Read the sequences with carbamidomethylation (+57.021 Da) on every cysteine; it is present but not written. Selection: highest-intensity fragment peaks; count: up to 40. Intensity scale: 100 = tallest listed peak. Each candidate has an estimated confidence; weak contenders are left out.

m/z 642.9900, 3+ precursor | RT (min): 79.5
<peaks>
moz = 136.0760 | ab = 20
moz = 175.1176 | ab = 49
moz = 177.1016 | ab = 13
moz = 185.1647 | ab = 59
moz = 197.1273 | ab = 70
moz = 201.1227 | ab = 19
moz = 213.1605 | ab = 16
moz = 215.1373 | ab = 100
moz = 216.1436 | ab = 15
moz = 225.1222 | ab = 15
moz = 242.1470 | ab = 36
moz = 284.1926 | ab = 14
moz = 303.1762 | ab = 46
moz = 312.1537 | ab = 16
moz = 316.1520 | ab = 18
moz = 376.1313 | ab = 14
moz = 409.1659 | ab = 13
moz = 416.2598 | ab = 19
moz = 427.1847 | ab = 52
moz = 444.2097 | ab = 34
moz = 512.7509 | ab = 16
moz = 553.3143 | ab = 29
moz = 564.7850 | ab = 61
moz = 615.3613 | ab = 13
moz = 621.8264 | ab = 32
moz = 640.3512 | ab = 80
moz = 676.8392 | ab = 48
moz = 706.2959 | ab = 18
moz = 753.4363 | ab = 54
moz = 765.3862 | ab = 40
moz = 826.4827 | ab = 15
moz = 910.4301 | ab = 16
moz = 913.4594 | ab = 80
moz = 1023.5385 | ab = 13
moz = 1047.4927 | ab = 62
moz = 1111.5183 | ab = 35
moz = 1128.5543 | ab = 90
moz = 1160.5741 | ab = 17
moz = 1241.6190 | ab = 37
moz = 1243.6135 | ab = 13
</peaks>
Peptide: EISDLQISQCLSHIGAR
How sure: 0.99
Alternatives: none
Mods: only the fixed ones
Molecular formula: C80H135N25O28S
Calculated mass: 1925.9629 Da
Explained intensity: 65%
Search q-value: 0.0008
Species: Saccharomyces cerevisiae
Measured neutral mass: 1925.948 Da
Ions assigned: {"a2+": 215.1373, "y10+": 1128.5543, "y6+": 640.3512, "y8+": 913.4594, "y10++": 564.7850, "y7+": 753.4363, "b4-H2O+": 427.1847, "y1+": 175.1176, "y12-NH3++": 676.8392, "y3+": 303.1762, "y11+": 1241.6190, "internal-LQ": 242.1470, "y10-NH3+": 1111.5183, "internal-SDLQ": 444.2097, "y5+": 553.3143, "y4+": 416.2598, "internal-IS": 201.1227, "y9-NH3++": 512.7509, "b3-H2O+": 312.1537, "b2-H2O+": 225.1222}

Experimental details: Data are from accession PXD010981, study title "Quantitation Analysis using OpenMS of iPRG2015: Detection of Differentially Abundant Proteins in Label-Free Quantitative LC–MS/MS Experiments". The sample analysed here came from Saccharomyces cerevisiae. Recorded for this sample: strain: S288c (ATCC 204508); material: tryptic digest of whole cells with spiked-in protein digests; spike-in mixture: sample 1. The digestion used trypsin. The mass spectrometer used was Q Exactive, with HCD as the fragmentation method.